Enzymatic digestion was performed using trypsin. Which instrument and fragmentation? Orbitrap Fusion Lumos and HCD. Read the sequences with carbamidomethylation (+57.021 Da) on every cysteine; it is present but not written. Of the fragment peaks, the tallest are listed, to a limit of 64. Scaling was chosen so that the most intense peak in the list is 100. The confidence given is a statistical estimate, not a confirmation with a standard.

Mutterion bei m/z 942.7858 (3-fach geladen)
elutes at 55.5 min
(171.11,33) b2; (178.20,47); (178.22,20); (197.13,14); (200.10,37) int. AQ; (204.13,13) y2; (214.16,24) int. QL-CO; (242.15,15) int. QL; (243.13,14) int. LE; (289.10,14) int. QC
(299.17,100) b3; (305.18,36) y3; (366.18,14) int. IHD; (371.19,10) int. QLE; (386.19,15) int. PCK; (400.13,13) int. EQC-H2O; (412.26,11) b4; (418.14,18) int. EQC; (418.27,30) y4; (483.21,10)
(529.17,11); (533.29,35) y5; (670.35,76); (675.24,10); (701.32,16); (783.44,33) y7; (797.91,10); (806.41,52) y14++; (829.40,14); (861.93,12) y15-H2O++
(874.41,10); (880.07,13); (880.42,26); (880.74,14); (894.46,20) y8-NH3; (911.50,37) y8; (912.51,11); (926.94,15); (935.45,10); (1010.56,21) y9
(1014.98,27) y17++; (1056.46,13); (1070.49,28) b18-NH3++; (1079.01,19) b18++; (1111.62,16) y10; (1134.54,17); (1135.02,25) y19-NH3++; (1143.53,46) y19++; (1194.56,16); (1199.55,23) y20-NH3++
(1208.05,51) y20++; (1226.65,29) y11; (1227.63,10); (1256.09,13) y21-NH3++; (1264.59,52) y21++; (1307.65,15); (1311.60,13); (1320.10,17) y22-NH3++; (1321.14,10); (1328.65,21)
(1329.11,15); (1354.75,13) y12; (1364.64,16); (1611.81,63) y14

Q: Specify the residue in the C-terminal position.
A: K, that is, lysine.

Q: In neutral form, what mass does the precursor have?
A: The m/z less the proton mass (1.00728), all multiplied by 3, is 2825.336 Da.

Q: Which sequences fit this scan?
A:
1. VAQLEEQCQEPCKDTVQIHDITGK: 99%

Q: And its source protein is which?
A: Fibrinogen gamma chain (EGK_16177, F6UYY8), residues 154 to 177 (not unique: other genes encoding it, 1).

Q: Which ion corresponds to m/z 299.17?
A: m/z 299.17 is b3: the first 3 residues (VAQ), charge 1+.

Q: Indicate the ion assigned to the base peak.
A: The peak at m/z 299.17 is b3: the first 3 residues (VAQ), charge 1+.

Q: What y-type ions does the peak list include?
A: y2, y3, y4, y5, y7, y8, y9, y10, y11, y12, y14, y17, y19, y20 and y21.